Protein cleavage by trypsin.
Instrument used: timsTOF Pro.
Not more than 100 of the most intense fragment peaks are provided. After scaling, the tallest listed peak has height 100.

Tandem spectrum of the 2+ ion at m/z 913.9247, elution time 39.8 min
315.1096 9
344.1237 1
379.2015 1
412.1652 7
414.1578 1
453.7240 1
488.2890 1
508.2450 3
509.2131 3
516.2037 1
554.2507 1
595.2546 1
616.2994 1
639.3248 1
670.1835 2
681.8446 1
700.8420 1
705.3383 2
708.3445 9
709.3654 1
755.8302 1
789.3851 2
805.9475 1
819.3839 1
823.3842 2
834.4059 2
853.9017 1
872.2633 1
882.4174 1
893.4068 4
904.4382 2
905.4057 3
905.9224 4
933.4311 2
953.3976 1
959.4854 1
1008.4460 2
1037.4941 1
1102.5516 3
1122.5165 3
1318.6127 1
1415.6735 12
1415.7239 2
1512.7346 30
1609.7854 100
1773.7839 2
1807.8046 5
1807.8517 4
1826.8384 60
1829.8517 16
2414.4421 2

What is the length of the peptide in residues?
Its length is 17 residues.

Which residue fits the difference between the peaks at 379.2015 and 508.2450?
For a gap of 129.0435, the match is glutamate (E), with residue mass 129.0426.

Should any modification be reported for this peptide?
Yes. Reportable: carbamidomethylation on C1.

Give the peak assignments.
ion	m/z
y3	379.20
y4	508.25
y7	823.38
y10	1122.52
y12	1318.61
y13	1415.67
y13++	708.34
y14	1512.73
y15	1609.79
b3	315.11
b4	412.17
b5	509.21
b7	705.34
b8	819.38
b9	933.43
parent-NH3++	905.41
parent	1826.84
internal PPPPV	488.29

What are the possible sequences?
C[Carbamidomethyl]GPPPPVNNADTVEMTK [near certain, 99%]